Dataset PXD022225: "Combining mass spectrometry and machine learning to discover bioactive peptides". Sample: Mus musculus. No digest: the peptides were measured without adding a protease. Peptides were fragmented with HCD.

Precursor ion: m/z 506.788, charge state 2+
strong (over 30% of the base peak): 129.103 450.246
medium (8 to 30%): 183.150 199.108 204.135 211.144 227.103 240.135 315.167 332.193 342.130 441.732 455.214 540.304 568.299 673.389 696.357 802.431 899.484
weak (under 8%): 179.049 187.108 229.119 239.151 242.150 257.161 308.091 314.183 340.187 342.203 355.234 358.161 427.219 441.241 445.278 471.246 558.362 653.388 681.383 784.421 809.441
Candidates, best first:
1. LPEDLIQKG: 99%
Modified residues: none; Molecular formula: C45H77N11O15; Monoisotopic mass: 1011.5601 Da; Intensity explained: 84%; Backbone bonds with an ion: 7 of 8; From protein: Fatty acid-binding protein, liver (Fabp1, P12710); Residues: 24-32
Ion assignments:
  204.135 y2
  332.193 y3
  445.278 y4
  558.362 y5
  673.389 y6
  802.431 y7
  899.484 y8
  450.246 y8^2
  211.144 b2
  340.187 b3
  455.214 b4
  568.299 b5
  681.383 b6
  809.441 b7
  187.108 y2-17
  314.183 y3-18
  315.167 y3-17
  784.421 y7-18
  441.241 y8-18^2
  441.732 y8-17^2
  183.150 a2
  427.219 a4
  540.304 a5
  653.388 a6
  199.108 int PE-28
  227.103 int PE
  229.119 int DL
  242.150 int IQ
  257.161 int QK
  342.130 int PED
  342.203 int DLI
  355.234 int LIQ
  358.161 int EDL
  471.246 int EDLI
  696.357 int PEDLIQ